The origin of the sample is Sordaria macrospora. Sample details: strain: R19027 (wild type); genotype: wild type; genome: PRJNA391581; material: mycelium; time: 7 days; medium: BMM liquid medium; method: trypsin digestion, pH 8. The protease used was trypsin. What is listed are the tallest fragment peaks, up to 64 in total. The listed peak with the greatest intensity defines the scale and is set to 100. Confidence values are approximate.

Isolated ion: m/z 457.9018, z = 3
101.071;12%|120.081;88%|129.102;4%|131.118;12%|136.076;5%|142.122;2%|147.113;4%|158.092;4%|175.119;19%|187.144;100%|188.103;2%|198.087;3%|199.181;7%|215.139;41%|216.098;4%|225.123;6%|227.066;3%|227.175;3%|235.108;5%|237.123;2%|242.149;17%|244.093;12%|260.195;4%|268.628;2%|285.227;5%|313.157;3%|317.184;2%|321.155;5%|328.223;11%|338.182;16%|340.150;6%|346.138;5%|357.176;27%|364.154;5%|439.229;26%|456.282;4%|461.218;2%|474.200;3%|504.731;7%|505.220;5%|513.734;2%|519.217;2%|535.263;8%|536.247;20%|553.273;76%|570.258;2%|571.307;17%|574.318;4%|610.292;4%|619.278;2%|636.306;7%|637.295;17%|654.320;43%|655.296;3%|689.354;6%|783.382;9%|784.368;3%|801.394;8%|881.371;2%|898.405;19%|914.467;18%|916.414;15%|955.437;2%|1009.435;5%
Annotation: 175.12 (y1), 338.18 (y2), 439.23 (y3), 553.27 (y4), 654.32 (y5), 801.39 (y6), 916.41 (y7), 215.14 (b2), 328.22 (b3), 456.28 (b4), 571.31 (b5), 158.09 (y1-NH3), 321.16 (y2-NH3), 535.26 (y4-H2O), 536.25 (y4-NH3), 268.63 (y4-NH3 2+), 636.31 (y5-H2O), 637.30 (y5-NH3), 783.38 (y6-H2O), 784.37 (y6-NH3), 898.41 (y7-H2O), 513.73 (y8-H2O 2+), 187.14 (a2), 188.10 (internal TN-CO), 198.09 (internal TN-H2O), 199.18 (internal LL-CO), 216.10 (internal TN), 227.18 (internal LL), 242.15 (internal LQ), 244.09 (internal QD), 357.18 (internal LQD), 101.07 (Imm-Q), 120.08 (Imm-F), 136.08 (Imm-Y)
Proposed peptides: {"TLLQDFTNTYR": "99%"}
Calculated monoisotopic mass: 1370.6830 Da
Error: +0.4 ppm
Bonds covered: 9 of 10
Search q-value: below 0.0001
Source protein: Importin N-terminal domain-containing protein (SMACR_00993, A0A8S8ZHG6)
Protein positions: 940-950
Protein's organism: Sordaria macrospora
Neutral mass: 1370.684 Da
Order taken from the database: T1-L2